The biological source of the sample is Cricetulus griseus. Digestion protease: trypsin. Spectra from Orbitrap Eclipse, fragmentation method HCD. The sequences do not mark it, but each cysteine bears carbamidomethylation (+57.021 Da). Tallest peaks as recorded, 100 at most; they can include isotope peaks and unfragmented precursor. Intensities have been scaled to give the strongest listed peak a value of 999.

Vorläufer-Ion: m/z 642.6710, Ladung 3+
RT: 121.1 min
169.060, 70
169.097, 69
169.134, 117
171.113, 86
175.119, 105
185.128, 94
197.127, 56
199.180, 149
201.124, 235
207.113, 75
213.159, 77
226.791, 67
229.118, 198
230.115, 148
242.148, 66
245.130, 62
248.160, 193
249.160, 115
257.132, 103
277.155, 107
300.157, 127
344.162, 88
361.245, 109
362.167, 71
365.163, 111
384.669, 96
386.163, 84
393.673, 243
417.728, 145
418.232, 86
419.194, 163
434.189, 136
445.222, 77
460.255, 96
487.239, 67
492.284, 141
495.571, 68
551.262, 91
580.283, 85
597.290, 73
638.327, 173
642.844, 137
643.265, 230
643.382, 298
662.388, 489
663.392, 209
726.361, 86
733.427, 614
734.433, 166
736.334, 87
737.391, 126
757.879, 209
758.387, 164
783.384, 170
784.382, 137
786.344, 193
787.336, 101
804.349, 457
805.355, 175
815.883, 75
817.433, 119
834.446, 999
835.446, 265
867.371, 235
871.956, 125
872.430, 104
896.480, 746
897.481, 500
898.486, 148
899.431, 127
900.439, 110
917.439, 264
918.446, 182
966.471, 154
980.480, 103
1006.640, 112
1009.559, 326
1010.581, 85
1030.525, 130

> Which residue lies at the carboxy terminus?
Lysine [K].

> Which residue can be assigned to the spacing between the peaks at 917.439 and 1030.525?
Delta = 113.086; match: leucine or isoleucine (L/I) (residue mass 113.084).

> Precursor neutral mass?
A neutral mass of 1924.991 Da follows from (m/z − 1.00728) × 3.

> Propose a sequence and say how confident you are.
* QEGAPYTGILYAGIMLTK: confident, 99%

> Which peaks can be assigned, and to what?
248.160 [y2], 361.245 [y3], 492.284 [y4], 662.388 [y6], 733.427 [y7], 896.480 [y8], 1009.559 [y9], 386.163 [b4], 804.349 [b8], 917.439 [b9], 1030.525 [b10], 786.344 [b8-18], 787.336 [b8-17], 899.431 [b9-18], 230.115 [a2], 242.148 [internal AGI], 344.162 [internal PYT-18], 362.167 [internal PYT], 419.194 [internal PYTG], 663.392 [y6 iso1], 734.433 [y7 iso1], 805.355 [b8 iso1], 897.481 [y8 iso1], 898.486 [y8 iso2], 900.439 [b9-18 iso1], 918.446 [b9 iso1]

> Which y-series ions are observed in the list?
y2, y3, y4, y6, y7, y8 and y9.